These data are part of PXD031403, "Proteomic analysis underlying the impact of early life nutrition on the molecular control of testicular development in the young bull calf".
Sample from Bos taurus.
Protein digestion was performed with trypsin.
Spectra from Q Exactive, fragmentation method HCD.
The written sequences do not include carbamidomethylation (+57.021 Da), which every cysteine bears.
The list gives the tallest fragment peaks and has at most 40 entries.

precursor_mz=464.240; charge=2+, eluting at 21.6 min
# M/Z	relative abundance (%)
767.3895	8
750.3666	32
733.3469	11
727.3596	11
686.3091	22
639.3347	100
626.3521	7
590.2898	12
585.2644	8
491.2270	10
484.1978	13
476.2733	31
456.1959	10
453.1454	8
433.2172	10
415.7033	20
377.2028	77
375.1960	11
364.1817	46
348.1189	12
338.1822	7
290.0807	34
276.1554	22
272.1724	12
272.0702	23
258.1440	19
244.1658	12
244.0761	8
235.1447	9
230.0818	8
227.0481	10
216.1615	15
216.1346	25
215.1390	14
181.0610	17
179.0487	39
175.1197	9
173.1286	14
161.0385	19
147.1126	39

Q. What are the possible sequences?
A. SIHVSCPK
Confidence in the match: 99%

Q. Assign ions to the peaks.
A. 147.1126 -> y1 | 244.1658 -> y2 | 491.2270 -> y4 | 727.3596 -> y6 | 364.1817 -> y6^2 | 338.1822 -> b3 | 173.1286 -> a2

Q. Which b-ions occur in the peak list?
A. b3.

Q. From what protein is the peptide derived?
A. Proteasomal ATPase-associated factor 1 (PAAF1, Q148I1), residues 66 to 73 (other genes whose proteins hold it: 1).

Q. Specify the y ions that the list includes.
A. y1, y2, y4 and y6.